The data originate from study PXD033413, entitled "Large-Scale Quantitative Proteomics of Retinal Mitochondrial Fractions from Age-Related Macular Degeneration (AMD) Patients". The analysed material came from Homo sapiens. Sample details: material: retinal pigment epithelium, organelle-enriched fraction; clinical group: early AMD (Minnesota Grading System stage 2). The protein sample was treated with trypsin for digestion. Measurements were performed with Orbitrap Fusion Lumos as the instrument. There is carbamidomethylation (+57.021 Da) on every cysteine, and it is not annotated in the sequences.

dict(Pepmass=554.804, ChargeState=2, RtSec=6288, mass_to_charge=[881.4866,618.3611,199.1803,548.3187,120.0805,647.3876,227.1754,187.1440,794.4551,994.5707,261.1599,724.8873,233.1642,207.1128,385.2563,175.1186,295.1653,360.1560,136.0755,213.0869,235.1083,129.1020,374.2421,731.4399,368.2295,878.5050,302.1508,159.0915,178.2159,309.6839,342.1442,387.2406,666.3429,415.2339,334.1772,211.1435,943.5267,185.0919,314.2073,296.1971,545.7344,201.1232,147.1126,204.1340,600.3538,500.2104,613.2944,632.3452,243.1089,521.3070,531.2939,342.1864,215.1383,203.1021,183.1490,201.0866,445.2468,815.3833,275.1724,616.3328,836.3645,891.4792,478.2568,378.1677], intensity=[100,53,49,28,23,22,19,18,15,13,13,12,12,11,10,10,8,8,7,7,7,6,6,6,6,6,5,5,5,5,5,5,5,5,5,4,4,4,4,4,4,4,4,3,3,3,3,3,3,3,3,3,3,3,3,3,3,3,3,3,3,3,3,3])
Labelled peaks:
- imm F, 120.0805
- y1-H2O, 129.1020
- y1, 147.1126
- a2, 203.1021
- y2, 204.1340
- b2-H2O, 213.0869
- y5 2+, 261.1599
- internal PFG, 302.1508
- y6 2+, 309.6839
- b3-H2O, 360.1560
- y4, 374.2421
- b3, 378.1677
- internal IPFG, 415.2339
- y5, 521.3070
- y6, 618.3611
- y7, 731.4399
- y8, 878.5050
Interpretation: ETFIPFGIGK
Confidence: 0.99
Intensity explained: 26%; Bond coverage: 7 of 9; Protein's organism: Homo sapiens; Observed mass: 1107.593 Da; Stretches of unproven order: E1-T2, G7-I8
Looks chimeric with: ILSFVYPIR, charge 2, m/z 554.33; its peaks: y1 175.1186, b2 227.1754, b3 314.2073, y3 385.2563, y4 548.3187, y5 647.3876, y6 794.4551, y7 881.4866, y8 994.5707